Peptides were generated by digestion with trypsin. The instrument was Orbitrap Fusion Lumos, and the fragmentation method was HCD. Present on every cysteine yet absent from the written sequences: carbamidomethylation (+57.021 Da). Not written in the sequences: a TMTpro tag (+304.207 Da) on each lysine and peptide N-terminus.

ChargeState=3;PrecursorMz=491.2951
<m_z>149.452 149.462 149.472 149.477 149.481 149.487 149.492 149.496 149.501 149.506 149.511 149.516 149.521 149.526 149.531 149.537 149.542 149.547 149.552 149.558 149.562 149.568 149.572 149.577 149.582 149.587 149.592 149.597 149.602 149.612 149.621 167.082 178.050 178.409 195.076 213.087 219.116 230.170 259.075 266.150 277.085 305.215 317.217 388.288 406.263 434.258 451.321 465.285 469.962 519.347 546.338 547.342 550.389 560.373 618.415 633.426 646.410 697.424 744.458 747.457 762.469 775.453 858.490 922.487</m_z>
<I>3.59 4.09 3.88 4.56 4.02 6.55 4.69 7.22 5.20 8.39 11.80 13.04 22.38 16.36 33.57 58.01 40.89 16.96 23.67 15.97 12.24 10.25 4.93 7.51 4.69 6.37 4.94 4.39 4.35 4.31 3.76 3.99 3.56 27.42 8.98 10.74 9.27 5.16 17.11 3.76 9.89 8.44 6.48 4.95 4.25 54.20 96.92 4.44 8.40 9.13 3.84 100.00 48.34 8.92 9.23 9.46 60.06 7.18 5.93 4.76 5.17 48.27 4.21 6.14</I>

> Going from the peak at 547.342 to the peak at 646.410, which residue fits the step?
Spacing 99.068 -> valine (V), residue mass 99.068.

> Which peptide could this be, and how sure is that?
  ELVEM[Oxidation]VK | secure

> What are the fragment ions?
451.321 -> y1, 550.389 -> y2, 697.424 -> y3, 434.258 -> b1, 547.342 -> b2, 646.410 -> b3, 775.453 -> b4, 922.487 -> b5, 633.426 -> y3-64, 762.469 -> y4-64, 858.490 -> b5-64, 406.263 -> a1, 519.347 -> a2, 618.415 -> a3, 747.457 -> a4, 469.962 -> prec-64^3, 259.075 -> int(EM[Oxidation]-18), 277.085 -> int(EM[Oxidation]), 305.215 -> tag ion

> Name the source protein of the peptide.
DnaJ homolog subfamily C member 2 (DNAJC2, Q99543), residues 598 to 604.

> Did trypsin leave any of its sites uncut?
It has none.

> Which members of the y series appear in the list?
y1, y2 and y3.